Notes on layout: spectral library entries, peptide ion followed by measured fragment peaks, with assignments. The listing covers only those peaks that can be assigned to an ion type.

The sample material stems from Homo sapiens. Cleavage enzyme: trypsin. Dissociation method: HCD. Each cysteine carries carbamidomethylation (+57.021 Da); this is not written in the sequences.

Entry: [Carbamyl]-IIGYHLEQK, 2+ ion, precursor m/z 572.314
129.10 = 100 [a1]
130.09 = 14 [y1-NH3]
136.08 = 23 [imm. Y]
143.12 = 37 [internal IG-CO]
147.11 = 28 [y1]
157.10 = 30 [b1]
171.11 = 5 [internal IG]
215.14 = 5 [internal LE-CO]
223.16 = 5 [internal HL-CO]
243.13 = 4 [internal LE]
251.15 = 7 [internal HL]
257.16 = 6 [y2-H2O]
258.11 = 5 [internal EQ]
258.15 = 11 [y2-NH3]
270.18 = 8 [b2]
275.17 = 4 [y2]
301.13 = 4 [internal YH]
327.20 = 8 [b3]
327.68 = 3 [y5 2+]
358.15 = 25 [internal GYH]
362.18 = 4 [internal HLE-H2O]
380.19 = 6 [internal HLE]
386.20 = 9 [y3-H2O]
404.22 = 8 [y3]
409.21 = 7 [y6 2+]
414.21 = 3 [internal YHL]
437.73 = 12 [y7 2+]
471.24 = 19 [internal IGYH]
494.27 = 7 [y8 2+]
508.25 = 5 [internal HLEQ]
517.30 = 17 [y4]
543.26 = 3 [internal YHLE]
627.33 = 3 [b5]
654.36 = 20 [y5]
817.42 = 5 [y6]
857.42 = 4 [y7-NH3]
874.45 = 35 [y7]
987.53 = 18 [y8]
Confidence: very strong

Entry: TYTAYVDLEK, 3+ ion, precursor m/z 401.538
102.06 = 5 [imm. E]
129.10 = 26 [y1-H2O]
130.09 = 17 [y1-NH3]
136.08 = 100 [imm. Y]
145.10 = 5 [internal TA-CO]
147.11 = 32 [y1]
173.09 = 6 [internal TA]
187.11 = 1 [internal VD-CO]
201.12 = 31 [internal DL-CO]
207.11 = 2 [internal AY-CO]
215.10 = 3 [internal VD]
215.14 = 7 [internal LE-CO]
229.12 = 16 [internal DL]
235.11 = 4 [internal AY]
235.14 = 3 [internal YV-CO]
237.12 = 29 [a2]
243.13 = 4 [internal LE]
247.11 = 9 [b2-H2O]
258.15 = 30 [y2-H2O]
263.14 = 1 [internal YV]
265.12 = 21 [b2]
276.16 = 20 [y2]
302.17 = 1 [y5 2+]
318.15 = 7 [internal YTA-H2O]
328.19 = 2 [internal VDL]
336.16 = 5 [internal YTA]
348.16 = 33 [b3-H2O]
358.16 = 5 [internal DLE]
366.17 = 13 [b3]
371.23 = 1 [y3-H2O]
389.24 = 20 [y3]
409.21 = 2 [a4]
419.19 = 32 [b4-H2O]
437.20 = 10 [b4]
486.25 = 3 [y4-H2O]
487.24 = 4 [y4-NH3]
504.27 = 59 [y4]
572.27 = 3 [a5]
582.26 = 5 [b5-H2O]
600.26 = 4 [b5]
603.34 = 15 [y5]
766.40 = 1 [y6]
Confidence: very strong

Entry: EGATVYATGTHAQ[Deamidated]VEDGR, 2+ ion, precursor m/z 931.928
136.08 = 26 [imm. Y]
232.14 = 100 [y2]
258.11 = 8 [b3]
341.15 = 26 [b4-H2O]
440.21 = 44 [b5-H2O]
476.21 = 15 [y4]
575.28 = 10 [y5]
586.27 = 9 [y11 2+]
603.27 = 13 [b6-H2O]
621.78 = 9 [y12 2+]
674.30 = 7 [b7-H2O]
703.32 = 38 [y13 2+]
775.35 = 42 [y7]
912.42 = 43 [y8]
922.92 = 80 [parent-H2O 2+]
1013.46 = 14 [y9]
1052.46 = 11 [y10-H2O]
1070.48 = 75 [y10]
1171.53 = 64 [y11]
1242.57 = 64 [y12]
1405.64 = 72 [y13]
1631.73 = 9 [b16]
Confidence: very strong